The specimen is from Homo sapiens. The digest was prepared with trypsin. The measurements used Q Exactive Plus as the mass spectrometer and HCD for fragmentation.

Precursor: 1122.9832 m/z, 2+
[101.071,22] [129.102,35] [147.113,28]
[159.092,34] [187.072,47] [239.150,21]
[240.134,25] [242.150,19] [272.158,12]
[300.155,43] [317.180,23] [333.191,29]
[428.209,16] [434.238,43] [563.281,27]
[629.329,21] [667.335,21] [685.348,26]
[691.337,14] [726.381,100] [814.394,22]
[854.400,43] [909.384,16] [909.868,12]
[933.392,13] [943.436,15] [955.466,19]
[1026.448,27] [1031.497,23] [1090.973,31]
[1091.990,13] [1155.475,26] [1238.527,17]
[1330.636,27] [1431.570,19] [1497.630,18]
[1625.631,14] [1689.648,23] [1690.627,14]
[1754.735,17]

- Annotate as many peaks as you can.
  147.113 (y1 +K) | 333.191 (y2 +W) | 434.238 (y3 +T) | 563.281 (y4 +E) | 691.337 (y5 +Q) | 854.400 (y6 +Y) | 1026.448 (y8 +GD) | 1155.475 (y9 +E) | 1431.570 (y11 +EM(+15.99)) | 1689.648 (y13 +EE) | 909.384 (y14^2 +K) | 187.072 (b2 +DA) | 300.155 (b3 +L) | 428.209 (b4 +Q) | 685.348 (b6 +KE) | 814.394 (b7 +E) | 943.436 (b8 +E) | 129.102 (y1-18) | 1238.527 (y10-64) | 667.335 (b6-18) | 272.158 (a3) | 242.150 (int. LQ) | 101.071 (Q immonium) | 159.092 (W immonium)

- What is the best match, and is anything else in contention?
  DALQKEEEM(+15.99)EGDYQETWK (almost certain)

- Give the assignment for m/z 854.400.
  Peak at m/z 854.400, assigned y6: the last 6 residues (YQETWK), charge 1+.

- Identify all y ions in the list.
  y1, y2, y3, y4, y5, y6, y8, y9, y11, y13 and y14.

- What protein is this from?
  Elongin-A (ELOA, Q14241), residues 100 to 117.